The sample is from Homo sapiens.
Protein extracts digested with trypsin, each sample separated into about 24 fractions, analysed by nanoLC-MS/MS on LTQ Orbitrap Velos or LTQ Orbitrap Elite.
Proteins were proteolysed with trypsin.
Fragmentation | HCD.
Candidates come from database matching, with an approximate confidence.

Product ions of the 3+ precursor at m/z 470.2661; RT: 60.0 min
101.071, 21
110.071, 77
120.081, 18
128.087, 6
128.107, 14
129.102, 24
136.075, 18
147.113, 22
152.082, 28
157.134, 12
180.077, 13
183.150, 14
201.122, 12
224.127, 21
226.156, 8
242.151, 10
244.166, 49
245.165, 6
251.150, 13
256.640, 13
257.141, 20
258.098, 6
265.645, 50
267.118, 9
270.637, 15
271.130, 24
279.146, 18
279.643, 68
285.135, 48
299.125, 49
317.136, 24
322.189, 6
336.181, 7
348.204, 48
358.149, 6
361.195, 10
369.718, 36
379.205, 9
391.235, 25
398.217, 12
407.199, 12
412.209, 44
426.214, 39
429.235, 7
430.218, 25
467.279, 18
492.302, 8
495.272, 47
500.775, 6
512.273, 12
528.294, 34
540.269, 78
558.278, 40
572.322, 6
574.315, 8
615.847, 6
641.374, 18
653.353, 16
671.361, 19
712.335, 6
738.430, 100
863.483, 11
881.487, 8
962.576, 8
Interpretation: [Acetyl]-HHLQIPIHFPK (firm, 99%)
Molecular formula: C68H101N19O14 | Calculated mass: 1407.7775 Da | Precursor error: -0.8 ppm | Explained intensity: 76% | From protein: Glutathione S-transferase kappa 1 (GSTK1, Q9Y2Q3) | Organism: Homo sapiens | Precursor neutral mass: 1407.776 Da
Ion assignments: 738.430 -> y6; 540.269 -> b4-18; 110.071 -> imm(H); 279.643 -> b4^2+; 299.125 -> b2-18; 244.166 -> y2; 348.204 -> PIH internal; 285.135 -> HF internal; 495.272 -> PIHF internal; 412.209 -> b3-18; 558.278 -> b4; 369.718 -> y6^2+; 528.294 -> y4; 152.082 -> a1; 430.218 -> b3; 391.235 -> y3; 317.136 -> b2; 129.102 -> y1-18; 271.130 -> b4-17^2+; 147.113 -> y1; 101.071 -> imm(Q); 257.141 -> HF-28 internal; 671.361 -> b5; 120.081 -> imm(F); 641.374 -> y5; 653.353 -> b5-18; 270.637 -> b4-18^2+; 251.150 -> HL internal; 180.077 -> b1; 398.217 -> IHF internal; 863.483 -> b7-18; 242.151 -> LQ internal; 226.156 -> y2-18; 881.487 -> b7; 574.315 -> b9-18^2+; 336.181 -> b5^2+; 500.775 -> b8-18^2+